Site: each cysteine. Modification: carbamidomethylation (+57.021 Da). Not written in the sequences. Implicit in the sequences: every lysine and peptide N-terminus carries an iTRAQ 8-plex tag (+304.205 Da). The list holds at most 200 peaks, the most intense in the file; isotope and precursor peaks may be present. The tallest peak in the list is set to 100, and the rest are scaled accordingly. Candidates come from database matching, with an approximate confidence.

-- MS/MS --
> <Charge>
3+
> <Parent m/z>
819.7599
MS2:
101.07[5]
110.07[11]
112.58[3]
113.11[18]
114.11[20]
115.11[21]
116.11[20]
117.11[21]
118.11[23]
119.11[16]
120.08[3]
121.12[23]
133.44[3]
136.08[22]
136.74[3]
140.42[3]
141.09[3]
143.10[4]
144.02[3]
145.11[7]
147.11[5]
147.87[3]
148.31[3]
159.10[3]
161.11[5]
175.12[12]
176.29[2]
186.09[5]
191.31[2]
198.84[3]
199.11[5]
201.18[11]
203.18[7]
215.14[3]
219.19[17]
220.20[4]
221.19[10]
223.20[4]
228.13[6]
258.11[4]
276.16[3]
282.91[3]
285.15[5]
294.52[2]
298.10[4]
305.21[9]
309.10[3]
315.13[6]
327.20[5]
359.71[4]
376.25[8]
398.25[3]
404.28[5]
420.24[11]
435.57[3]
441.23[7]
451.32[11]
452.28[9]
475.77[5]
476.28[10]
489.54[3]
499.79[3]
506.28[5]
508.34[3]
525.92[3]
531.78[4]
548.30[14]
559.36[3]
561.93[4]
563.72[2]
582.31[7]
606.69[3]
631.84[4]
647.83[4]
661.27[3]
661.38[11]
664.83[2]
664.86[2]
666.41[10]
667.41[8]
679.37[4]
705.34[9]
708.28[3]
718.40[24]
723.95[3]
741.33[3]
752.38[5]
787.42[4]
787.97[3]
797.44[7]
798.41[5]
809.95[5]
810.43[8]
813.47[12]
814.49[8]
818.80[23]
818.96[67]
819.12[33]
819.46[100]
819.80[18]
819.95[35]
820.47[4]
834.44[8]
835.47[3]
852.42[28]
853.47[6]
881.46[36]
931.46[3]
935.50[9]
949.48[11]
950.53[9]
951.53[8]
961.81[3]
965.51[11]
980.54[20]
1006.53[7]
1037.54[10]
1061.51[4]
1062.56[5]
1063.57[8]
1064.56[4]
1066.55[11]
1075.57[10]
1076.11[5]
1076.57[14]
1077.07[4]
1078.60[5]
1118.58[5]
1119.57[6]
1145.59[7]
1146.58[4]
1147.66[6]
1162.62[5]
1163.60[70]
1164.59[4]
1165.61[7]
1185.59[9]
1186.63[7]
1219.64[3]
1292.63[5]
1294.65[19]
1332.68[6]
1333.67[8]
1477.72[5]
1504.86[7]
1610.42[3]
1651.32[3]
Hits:
* DQIGYVGQEPTLFNDTISR 99%
Modified residues: only the fixed ones | Precursor mass error: +3.6 ppm | Cleavages seen: 15 of 18 | Organism: Phaeodactylum tricornutum | Observed mass: 2456.258 Da | Order not shown by the fragments: N14-D15, T16-S18
Assigned peaks: 101.07 [imm Q]; 113.11 [reporter ion]; 114.11 [reporter ion]; 115.11 [reporter ion]; 116.11 [reporter ion]; 117.11 [reporter ion]; 118.11 [reporter ion]; 119.11 [reporter ion]; 121.12 [reporter ion]; 136.08 [imm Y]; 175.12 [y1]; 186.09 [int. GQ]; 199.11 [int. PT]; 215.14 [int. TL]; 258.11 [int. QE]; 285.15 [int. VGQ]; 305.21 [intact tag]; 420.24 [b1]; 441.23 [int. EPTL]; 476.28 [y4]; 548.30 [b2]; 582.31 [y10(2+)]; 661.38 [b3]; 705.34 [y6]; 718.40 [b4]; 852.42 [y7]; 853.47 [a5]; 881.46 [b5]; 965.51 [y8]; 980.54 [b6]; 1037.54 [b7]; 1066.55 [y9]; 1145.59 [y10-H2O]; 1146.58 [y10-NH3]; 1163.60 [y10]; 1165.61 [b8]; 1292.63 [y11]; 1294.65 [b9]; 1477.72 [y13]

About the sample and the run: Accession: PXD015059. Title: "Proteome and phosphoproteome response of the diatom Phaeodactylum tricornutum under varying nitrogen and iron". This sample is of Phaeodactylum tricornutum origin. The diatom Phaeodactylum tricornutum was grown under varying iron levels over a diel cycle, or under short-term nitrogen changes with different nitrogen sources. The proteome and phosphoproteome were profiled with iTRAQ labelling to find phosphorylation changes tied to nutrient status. Conditions of this sample: material: cells. The digest was prepared with trypsin. The experiment used LTQ Orbitrap Velos as its mass spectrometer.